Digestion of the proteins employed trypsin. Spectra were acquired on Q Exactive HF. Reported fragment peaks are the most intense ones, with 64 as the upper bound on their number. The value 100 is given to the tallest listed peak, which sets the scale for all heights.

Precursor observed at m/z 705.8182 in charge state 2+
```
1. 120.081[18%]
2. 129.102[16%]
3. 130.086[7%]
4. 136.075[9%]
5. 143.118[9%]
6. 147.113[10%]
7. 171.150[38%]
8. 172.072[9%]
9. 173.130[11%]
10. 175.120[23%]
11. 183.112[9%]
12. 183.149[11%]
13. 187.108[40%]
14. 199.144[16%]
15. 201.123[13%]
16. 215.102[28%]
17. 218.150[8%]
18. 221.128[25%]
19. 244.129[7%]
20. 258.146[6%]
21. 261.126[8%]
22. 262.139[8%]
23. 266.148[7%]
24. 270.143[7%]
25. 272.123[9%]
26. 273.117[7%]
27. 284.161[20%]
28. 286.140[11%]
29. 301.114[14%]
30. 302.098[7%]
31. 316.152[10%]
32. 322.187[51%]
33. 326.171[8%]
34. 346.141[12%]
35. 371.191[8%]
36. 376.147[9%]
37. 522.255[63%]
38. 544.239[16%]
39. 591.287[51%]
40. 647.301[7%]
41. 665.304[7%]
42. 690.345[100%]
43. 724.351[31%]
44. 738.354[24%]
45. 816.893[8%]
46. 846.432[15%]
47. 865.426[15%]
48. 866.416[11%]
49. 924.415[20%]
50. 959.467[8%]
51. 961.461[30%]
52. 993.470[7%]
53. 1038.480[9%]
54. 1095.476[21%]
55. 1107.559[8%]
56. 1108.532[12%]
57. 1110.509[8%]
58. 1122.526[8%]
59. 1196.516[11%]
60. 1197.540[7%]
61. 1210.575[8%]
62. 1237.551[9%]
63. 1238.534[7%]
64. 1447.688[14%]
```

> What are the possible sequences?
DVTGNGEFPGDFR, very high

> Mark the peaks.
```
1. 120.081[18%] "immonium F"
2. 129.102[16%] "?"
3. 130.086[7%] "?"
4. 136.075[9%] "?"
5. 143.118[9%] "?"
6. 147.113[10%] "?"
7. 171.150[38%] "?"
8. 172.072[9%] "?"
9. 173.130[11%] "?"
10. 175.120[23%] "y1"
11. 183.112[9%] "?"
12. 183.149[11%] "?"
13. 187.108[40%] "a2"
14. 199.144[16%] "?"
15. 201.123[13%] "?"
16. 215.102[28%] "b2"
17. 218.150[8%] "?"
18. 221.128[25%] "?"
19. 244.129[7%] "?"
20. 258.146[6%] "int. VTG"
21. 261.126[8%] "?"
22. 262.139[8%] "?"
23. 266.148[7%] "?"
24. 270.143[7%] "?"
25. 272.123[9%] "?"
26. 273.117[7%] "int. TGN"
27. 284.161[20%] "?"
28. 286.140[11%] "?"
29. 301.114[14%] "int. NGE"
30. 302.098[7%] "?"
31. 316.152[10%] "b3"
32. 322.187[51%] "y2"
33. 326.171[8%] "?"
34. 346.141[12%] "?"
35. 371.191[8%] "?"
36. 376.147[9%] "?"
37. 522.255[63%] "?"
38. 544.239[16%] "b6"
39. 591.287[51%] "y5"
40. 647.301[7%] "?"
41. 665.304[7%] "?"
42. 690.345[100%] "?"
43. 724.351[31%] "?"
44. 738.354[24%] "y6"
45. 816.893[8%] "?"
46. 846.432[15%] "?"
47. 865.426[15%] "?"
48. 866.416[11%] "?"
49. 924.415[20%] "y8"
50. 959.467[8%] "?"
51. 961.461[30%] "?"
52. 993.470[7%] "?"
53. 1038.480[9%] "y9"
54. 1095.476[21%] "y10"
55. 1107.559[8%] "?"
56. 1108.532[12%] "?"
57. 1110.509[8%] "?"
58. 1122.526[8%] "?"
59. 1196.516[11%] "y11"
60. 1197.540[7%] "?"
61. 1210.575[8%] "?"
62. 1237.551[9%] "?"
63. 1238.534[7%] "?"
64. 1447.688[14%] "?"
```

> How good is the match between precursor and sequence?
From the calculated m/z, 705.8179, an error of +0.5 ppm follows.

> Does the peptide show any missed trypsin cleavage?
No missed cleavages.